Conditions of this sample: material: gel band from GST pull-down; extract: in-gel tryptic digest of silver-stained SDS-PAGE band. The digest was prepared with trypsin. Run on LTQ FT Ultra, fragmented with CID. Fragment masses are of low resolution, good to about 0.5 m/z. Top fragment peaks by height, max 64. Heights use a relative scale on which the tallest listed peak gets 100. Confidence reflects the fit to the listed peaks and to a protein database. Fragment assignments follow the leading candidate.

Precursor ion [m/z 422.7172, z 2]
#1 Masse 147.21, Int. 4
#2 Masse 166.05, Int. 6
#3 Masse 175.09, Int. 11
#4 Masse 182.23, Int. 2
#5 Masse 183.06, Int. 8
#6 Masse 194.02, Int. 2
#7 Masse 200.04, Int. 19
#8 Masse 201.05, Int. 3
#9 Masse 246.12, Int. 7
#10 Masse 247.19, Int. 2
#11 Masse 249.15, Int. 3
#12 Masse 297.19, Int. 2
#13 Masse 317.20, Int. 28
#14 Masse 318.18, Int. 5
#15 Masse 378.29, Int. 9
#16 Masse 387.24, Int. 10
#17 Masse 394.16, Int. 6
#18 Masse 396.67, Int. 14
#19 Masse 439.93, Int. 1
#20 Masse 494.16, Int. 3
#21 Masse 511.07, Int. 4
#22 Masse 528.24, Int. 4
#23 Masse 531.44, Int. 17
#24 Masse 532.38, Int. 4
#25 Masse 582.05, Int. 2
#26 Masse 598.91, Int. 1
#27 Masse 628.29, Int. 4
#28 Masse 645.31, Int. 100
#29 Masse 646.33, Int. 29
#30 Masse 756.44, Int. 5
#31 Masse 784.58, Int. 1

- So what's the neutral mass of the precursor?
  The neutral mass is 843.420 Da, from (m/z − 1.00728) × 2.

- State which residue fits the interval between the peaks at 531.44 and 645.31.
  The peaks are 113.87 apart, matching asparagine (N) with residue mass 114.04.

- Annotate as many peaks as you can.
  175.09  y1
246.12  y2
317.20  y3
531.44  y5
645.31  y6
387.24  y7²⁺
200.04  b2
528.24  b5
628.29  y6-NH3
756.44  y7-NH3
378.29  y7-H2O²⁺
183.06  b2-NH3
297.19  b3-NH3
532.38  y5 iso1
646.33  y6 iso1

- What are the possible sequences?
  AQNDVAAR
Match confidence: 99%

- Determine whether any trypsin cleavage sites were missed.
  The peptide contains none.

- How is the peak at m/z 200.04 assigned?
  Assignment for m/z 200.04: b2, i.e. the first 2 residues (AQ), charge 1+.

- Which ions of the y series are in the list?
  y1, y2, y3, y5, y6 and y7.